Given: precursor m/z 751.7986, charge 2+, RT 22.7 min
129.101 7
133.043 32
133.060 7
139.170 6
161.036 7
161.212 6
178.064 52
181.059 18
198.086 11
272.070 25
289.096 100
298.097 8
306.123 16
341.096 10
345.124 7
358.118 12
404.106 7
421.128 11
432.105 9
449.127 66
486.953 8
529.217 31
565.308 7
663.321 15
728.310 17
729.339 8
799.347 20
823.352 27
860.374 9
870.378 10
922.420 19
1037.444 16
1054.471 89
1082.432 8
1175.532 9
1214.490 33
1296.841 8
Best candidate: C(+57.02)QC(+57.02)PSAAAQHC(+57.02)VN
Chance of being right: 99%
Backbone bonds with an ion: 7 of 12
Source protein: Integrin beta-8 (ITGB8, P26012)
Peptide ends: one end was not made by the enzyme
Order taken from the database: C1-Q2, P4-S5, A8-Q9, H10-V12
Peaks accounted for:
- 133.043: a1
- 133.060: y1
- 272.070: b2-NH3
- 289.096: b2
- 298.097: int. HC(+57.02)
- 345.124: int. C(+57.02)PS
- 421.128: a3
- 432.105: b3-NH3
- 449.127: b3
- 529.217: y4
- 728.310: y6
- 799.347: y7
- 870.378: y8
- 1037.444: y10-NH3
- 1054.471: y10
- 1214.490: y11

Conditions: The analysed material came from Homo sapiens. Recorded for this sample: material: retinal pigment epithelium, organelle-enriched fraction; clinical group: no AMD (Minnesota Grading System stage 1). Protease used: trypsin. The experiment used Orbitrap Fusion Lumos as its mass spectrometer.